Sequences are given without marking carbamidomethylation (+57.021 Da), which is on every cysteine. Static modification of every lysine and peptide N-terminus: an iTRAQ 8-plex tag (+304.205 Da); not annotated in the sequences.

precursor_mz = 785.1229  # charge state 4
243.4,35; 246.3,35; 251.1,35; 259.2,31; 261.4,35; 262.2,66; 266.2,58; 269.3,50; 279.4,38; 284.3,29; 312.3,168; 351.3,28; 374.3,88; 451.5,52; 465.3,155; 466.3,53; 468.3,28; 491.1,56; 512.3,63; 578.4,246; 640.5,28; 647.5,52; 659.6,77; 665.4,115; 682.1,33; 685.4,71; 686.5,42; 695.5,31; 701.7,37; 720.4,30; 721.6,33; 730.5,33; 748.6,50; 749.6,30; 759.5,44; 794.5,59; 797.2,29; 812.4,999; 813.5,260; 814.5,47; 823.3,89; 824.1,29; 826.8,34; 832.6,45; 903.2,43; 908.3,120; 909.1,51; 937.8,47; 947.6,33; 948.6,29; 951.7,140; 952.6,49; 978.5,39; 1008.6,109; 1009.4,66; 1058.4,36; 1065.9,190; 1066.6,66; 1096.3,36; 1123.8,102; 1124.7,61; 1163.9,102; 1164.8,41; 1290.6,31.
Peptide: CISM(ox)PVDISGLQGGPRSDFDM(ox)AYER, secure
Mods: oxidation on M4 and oxidation on M21; Formula: C125[13C]7H209N36[15N]O45S3; Theoretical neutral mass: 3136.4571 Da; Precursor mass error: +1.7 ppm; Matched intensity: 60%; Backbone bonds with an ion: 11 of 24; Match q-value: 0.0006; Protein match: Patatin-like phospholipase domain containing 6 (Pnpla6, M0R715); Protein positions: 403-427; Residues the ladder does not order: P5-V6, S9-L11, Q12-G13, G14-D18, F19-D20, M21-R25
Fragment matches: 465.3 = b1, 466.3 = b1 M+1, 578.4 = b2, 665.4 = b3, 685.4 = y5, 730.5 = y12^2, 794.5 = b4-H2O, 812.4 = b4, 813.5 = b4 M+1, 823.3 = y14^2, 908.3 = y16^2 or b15-H2O^2, 951.7 = y17^2, 1008.6 = b6, 1009.4 = b6 M+1, 1065.9 = y19^2, 1096.3 = b18^2, 1123.8 = b7, 1124.7 = b7 M+1, 1163.9 = y21^2

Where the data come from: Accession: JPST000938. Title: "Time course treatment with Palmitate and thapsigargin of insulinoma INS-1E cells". The origin of the sample is Rattus rattus. The enzyme used for digestion was trypsin. The fragmentation method was CID, and the measurements were made on LTQ Orbitrap Velos. The fragment scans are low resolution (about ±0.5 m/z).